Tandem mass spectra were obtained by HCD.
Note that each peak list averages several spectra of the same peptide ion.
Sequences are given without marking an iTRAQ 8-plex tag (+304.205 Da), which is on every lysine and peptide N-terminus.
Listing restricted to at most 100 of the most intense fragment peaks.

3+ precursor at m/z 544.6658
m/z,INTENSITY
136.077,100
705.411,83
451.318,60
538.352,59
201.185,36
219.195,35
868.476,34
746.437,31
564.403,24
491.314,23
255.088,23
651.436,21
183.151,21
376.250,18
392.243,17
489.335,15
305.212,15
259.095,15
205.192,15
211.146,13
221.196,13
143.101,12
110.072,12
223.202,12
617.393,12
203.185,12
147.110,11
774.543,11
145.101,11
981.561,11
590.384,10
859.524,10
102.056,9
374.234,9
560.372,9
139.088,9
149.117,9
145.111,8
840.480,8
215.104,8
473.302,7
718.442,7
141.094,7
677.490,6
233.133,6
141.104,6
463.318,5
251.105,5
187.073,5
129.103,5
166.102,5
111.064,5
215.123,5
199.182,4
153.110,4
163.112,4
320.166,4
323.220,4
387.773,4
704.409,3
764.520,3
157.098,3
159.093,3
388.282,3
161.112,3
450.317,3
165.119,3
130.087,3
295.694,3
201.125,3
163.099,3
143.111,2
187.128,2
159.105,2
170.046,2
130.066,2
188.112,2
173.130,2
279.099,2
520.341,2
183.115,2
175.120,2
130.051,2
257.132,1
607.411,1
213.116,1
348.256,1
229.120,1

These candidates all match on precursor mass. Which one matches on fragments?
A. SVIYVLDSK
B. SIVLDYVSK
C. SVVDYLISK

C
Per candidate, the matched b and y ions number 4 for A, 3 for B and 10 for C.

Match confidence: 99%
Marked peaks: 451.318 -> y1+, 538.352 -> y2+, 651.436 -> y3+, 764.520 -> y4+, 392.243 -> b1+, 491.314 -> b2+, 590.384 -> b3+, 705.411 -> b4+, 868.476 -> b5+, 981.561 -> b6+, 520.341 -> y2-H2O+, 473.302 -> b2-H2O+, 463.318 -> a2+, 840.480 -> a5+, 173.130 -> internal IS-CO, 183.115 -> internal IS-H2O, 201.125 -> internal IS, 215.104 -> internal VD, 251.105 -> internal DY-CO, 279.099 -> internal DY, 136.077 -> Y immonium, 305.212 -> tag ion